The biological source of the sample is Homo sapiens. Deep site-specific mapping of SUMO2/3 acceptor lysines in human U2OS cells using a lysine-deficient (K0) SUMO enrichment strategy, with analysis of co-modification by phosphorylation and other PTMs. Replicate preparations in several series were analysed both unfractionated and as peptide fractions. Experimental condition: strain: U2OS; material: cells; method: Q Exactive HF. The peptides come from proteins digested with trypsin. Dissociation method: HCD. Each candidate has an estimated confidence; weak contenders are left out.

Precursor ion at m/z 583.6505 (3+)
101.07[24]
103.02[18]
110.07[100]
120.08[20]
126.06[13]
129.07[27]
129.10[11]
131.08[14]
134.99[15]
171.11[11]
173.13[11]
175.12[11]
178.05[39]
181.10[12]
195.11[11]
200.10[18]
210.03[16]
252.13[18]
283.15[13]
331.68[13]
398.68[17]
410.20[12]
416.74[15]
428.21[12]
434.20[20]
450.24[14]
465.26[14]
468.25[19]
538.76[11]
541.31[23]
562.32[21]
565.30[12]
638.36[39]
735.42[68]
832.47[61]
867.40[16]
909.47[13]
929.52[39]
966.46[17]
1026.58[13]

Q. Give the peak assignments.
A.
y1 +R 175.12
y5 541.31
y6 +P 638.36
y7 +P 735.42
y8 +P 832.47
y8²⁺ 416.74
y9 +P 929.52
y9²⁺ 465.26
y10 +P 1026.58
y11²⁺ +P 562.32
b5 428.21
b5-H2O 410.20
a2 131.08
internal PTAPT 468.25
internal PTAPTP 565.30

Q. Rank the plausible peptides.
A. SAPTAPTPPPPPPPATPR
Conf.: 0.99
Alternatives: n/a